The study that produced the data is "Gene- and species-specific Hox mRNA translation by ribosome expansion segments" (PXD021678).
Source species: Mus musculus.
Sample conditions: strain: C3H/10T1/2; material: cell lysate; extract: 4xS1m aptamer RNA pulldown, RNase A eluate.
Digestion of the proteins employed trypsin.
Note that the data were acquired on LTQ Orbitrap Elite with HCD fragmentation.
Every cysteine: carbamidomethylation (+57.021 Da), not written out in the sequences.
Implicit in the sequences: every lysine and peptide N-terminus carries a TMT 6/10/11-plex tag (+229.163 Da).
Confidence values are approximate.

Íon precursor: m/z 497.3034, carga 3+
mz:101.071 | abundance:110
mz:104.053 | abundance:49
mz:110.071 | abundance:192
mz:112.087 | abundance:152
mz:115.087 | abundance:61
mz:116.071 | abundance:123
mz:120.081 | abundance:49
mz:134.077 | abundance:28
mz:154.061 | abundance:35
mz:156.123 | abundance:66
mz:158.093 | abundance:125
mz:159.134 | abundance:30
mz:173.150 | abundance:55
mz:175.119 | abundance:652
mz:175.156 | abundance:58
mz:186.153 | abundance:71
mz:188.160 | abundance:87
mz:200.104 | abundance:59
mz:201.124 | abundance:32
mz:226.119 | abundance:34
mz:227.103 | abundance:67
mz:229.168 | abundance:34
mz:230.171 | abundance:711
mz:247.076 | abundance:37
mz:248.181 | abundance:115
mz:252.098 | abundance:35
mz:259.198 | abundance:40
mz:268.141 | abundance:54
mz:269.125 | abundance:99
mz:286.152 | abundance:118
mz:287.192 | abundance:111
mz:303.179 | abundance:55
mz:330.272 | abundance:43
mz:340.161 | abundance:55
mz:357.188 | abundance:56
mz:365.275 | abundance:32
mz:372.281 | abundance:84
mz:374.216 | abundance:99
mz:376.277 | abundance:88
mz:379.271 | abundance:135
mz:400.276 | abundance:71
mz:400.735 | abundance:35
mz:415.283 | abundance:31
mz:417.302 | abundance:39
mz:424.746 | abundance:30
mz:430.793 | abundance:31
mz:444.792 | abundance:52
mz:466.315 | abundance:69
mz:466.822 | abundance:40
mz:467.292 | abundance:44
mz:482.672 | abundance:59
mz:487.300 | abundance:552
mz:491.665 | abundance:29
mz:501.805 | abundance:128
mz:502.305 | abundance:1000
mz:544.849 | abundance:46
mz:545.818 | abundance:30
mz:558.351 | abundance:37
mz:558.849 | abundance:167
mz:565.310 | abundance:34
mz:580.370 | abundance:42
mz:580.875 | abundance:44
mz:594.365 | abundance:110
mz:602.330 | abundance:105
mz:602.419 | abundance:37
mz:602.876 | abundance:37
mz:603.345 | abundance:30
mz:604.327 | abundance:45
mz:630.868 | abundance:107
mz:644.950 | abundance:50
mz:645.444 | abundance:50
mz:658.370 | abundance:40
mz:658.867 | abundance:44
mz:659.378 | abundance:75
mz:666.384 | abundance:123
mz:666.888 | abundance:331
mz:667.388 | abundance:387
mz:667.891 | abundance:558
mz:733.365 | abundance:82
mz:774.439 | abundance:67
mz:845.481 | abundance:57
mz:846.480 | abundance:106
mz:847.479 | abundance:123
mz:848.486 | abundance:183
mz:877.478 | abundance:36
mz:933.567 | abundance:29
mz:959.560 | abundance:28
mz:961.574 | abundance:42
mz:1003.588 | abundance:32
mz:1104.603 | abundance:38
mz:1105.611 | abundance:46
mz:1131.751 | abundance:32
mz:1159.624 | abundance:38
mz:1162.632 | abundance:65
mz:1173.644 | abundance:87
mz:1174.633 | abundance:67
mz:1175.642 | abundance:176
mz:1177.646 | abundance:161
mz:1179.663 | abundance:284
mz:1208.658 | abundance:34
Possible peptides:
* GLKMDLAQR (very high, 99%)
Modified residues: only the fixed ones; Chemical formula: C59[13C]8H118N16[15N]2O17S; Precursor mass error: +2.1 ppm; Explained intensity: 44%; Neutral mass: 1488.888 Da; Residues the ladder does not order: none
Annotated peaks:
101.07 imm. Q
104.05 imm. M
112.09 imm. R-NH3
158.09 y1-NH3
175.12 y1
230.17 tag ion
259.20 a1
286.15 y2-NH3
287.19 b1
303.18 y2
357.19 y3-NH3
372.28 a2
374.22 y3
379.27 b3^2+
400.28 b2
444.79 b4^2+
487.30 y4
502.31 b5^2+
545.82 y7^2+
558.85 b6^2+
594.37 b7^2+
602.33 y5
733.37 y6